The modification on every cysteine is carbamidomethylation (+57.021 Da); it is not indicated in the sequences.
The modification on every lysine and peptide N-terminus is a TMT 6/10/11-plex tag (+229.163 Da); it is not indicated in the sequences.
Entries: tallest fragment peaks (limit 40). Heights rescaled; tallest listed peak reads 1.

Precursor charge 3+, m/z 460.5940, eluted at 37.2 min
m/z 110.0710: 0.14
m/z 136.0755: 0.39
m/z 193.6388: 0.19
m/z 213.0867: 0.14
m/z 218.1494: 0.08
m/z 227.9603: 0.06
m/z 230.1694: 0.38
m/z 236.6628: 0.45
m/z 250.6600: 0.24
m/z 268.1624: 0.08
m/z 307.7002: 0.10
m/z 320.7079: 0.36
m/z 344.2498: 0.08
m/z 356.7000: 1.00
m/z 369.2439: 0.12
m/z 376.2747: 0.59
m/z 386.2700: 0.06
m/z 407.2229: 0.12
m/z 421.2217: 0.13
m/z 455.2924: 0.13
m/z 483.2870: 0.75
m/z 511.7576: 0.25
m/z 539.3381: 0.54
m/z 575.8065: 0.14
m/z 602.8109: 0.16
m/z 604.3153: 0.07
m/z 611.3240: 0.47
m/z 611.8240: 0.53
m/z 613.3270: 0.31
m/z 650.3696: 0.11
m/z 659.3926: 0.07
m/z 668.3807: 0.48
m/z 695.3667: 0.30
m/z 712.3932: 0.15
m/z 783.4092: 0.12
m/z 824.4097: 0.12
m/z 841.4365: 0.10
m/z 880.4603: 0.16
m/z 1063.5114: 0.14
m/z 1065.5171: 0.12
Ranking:
1. RNPDEYK - confident, 99%
Modified residues: only the fixed ones
Theoretical neutral mass: 1378.7611 Da
Precursor mass error: -0.6 ppm
Explained intensity: 60%
Backbone bonds with an ion: 6 of 6
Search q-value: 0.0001
Ion assignments: 136.0755 is Imm-Y, 193.6388 is b1++, 213.0867 is internal-PD, 230.1694 is intact tag, 250.6600 is b2++, 356.7000 is b4++, 376.2747 is y1, 386.2700 is b1, 421.2217 is b5++, 483.2870 is b2-NH3, 539.3381 is y2, 650.3696 is y3-H2O, 668.3807 is y3, 695.3667 is b4-NH3, 712.3932 is b4, 783.4092 is y4, 824.4097 is b5-NH3, 841.4365 is b5, 880.4603 is y5

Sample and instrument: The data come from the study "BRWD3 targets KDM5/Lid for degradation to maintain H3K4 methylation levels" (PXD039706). The origin of the sample is Drosophila melanogaster. Recorded for this sample: material: embryos; time: 18-24 h after egg laying; extract: anti-HA immunoprecipitation; mixed conditions: BRWD3-HA IP and Oregon-R control IP, 3 replicates each. Proteins were digested with trypsin. The peptide ions were fragmented by HCD; the mass spectrometer was Orbitrap Fusion.